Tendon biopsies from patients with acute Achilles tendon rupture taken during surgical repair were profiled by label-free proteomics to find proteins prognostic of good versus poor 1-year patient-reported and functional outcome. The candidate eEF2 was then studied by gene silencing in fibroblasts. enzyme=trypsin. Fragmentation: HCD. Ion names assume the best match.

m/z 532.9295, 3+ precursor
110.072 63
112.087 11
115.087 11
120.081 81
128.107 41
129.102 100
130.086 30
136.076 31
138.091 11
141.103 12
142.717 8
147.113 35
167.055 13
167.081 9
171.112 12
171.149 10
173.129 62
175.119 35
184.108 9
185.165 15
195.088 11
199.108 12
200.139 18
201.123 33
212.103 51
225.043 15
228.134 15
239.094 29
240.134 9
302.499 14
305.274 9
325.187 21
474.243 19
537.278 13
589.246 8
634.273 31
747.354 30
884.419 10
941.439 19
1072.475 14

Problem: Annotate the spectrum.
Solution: 175.119 [y1+] | 474.243 [y4+] | 634.273 [y5+] | 747.354 [y6+] | 884.419 [y7+] | 941.439 [y8+] | 1072.475 [y9+] | 201.123 [b2+] | 173.129 [a2+] | 325.187 [internal PNL] | 110.072 [imm(H)] | 112.087 [imm(R-NH3)]

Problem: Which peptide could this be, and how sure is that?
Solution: VTPNLMGHLC[Carbamidomethyl]GNQR [99%]

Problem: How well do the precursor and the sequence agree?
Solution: Calculated m/z 532.9293 implies an error of +0.4 ppm.

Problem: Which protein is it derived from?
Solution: Extracellular matrix protein 1 (ECM1, Q16610), residues 417 to 430.